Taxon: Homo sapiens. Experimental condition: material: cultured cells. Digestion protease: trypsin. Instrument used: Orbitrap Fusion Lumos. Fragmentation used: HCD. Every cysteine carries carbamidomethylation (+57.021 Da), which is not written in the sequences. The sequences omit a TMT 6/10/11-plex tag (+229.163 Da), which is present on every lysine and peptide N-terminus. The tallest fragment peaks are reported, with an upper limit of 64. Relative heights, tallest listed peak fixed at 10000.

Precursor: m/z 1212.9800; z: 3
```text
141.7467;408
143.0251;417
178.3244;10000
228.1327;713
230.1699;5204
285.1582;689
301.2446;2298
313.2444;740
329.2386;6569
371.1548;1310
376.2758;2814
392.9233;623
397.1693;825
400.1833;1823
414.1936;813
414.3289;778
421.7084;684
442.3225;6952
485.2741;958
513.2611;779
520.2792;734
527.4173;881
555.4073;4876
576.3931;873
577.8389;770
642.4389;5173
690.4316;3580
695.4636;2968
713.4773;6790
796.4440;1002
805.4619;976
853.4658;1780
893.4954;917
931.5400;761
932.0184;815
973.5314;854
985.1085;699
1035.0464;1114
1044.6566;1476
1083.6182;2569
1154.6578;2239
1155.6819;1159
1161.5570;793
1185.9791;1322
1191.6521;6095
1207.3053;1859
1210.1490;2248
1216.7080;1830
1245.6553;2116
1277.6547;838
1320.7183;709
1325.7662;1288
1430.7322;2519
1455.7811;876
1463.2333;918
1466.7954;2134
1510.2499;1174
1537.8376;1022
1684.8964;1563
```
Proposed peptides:
  VIISAPSADAPMFVM[Oxidation]GVNHEKYDNSLK [0.50]
  VIISAPSADAPM[Oxidation]FVMGVNHEKYDNSLK [0.45]
Source protein: Glyceraldehyde-3-phosphate dehydrogenase (GAPDH, P04406)
Residues: 119-145
Marked peaks for the leading candidate:
230.17	tag ion
301.24	a1
329.24	b1
371.15	internal PSAD
376.28	y1
414.33	a2
442.32	b2
527.42	a3
555.41	b3
576.39	y3
642.44	b4
690.43	y4
695.46	b5-18
713.48	b5
796.44	y9^2
805.46	y5
853.47	y10^2
1083.62	b9
1154.66	b10
1191.65	precursor-64^3
1207.31	precursor-17^3
1277.65	y18^2
1325.77	y7